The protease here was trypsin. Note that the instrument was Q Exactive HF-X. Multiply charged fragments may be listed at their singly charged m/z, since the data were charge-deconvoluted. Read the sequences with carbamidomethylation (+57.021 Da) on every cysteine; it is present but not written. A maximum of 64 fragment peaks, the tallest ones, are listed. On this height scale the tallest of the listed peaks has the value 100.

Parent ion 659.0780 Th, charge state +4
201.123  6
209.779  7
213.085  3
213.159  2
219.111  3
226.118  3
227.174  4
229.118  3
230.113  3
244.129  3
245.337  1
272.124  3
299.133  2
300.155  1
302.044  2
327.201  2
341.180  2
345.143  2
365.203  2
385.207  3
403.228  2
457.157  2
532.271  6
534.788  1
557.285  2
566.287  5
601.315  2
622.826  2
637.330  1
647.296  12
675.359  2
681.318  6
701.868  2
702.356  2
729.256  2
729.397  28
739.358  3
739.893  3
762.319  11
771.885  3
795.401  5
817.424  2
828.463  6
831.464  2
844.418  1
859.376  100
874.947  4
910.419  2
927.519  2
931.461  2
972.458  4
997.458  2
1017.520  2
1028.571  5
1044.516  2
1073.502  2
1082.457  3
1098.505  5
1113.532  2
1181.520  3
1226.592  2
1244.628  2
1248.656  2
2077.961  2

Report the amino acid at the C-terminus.
Residue: arginine (R).

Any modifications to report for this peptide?
Modified: yes (deamidation on N20).

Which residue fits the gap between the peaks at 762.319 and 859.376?
A residue mass of 97.053, that of proline (P), matches the observed gap of 97.057.

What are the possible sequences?
DKGTGKEQSISITGASTLPN[+0.9840]EEVDR [secure, 99%]

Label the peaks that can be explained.
- int. SI, 201.123
- int. PN[+0.9840], 213.085
- b2-H2O, 226.118
- int. EV, 229.118
- b5(2+), 230.113
- b2, 244.129
- b11-H2O(2+), 557.285
- b11(2+), 566.287
- b12(2+), 622.826
- y5, 647.296
- b14(2+), 701.868
- y6, 762.319
- b16-H2O(2+), 771.885
- y15(2+), 795.401
- b8, 844.418
- y7, 859.376
- b9, 931.461
- y8, 972.458
- b10, 1044.516
- y9, 1073.502
- b11-H2O, 1113.532
- b12, 1244.628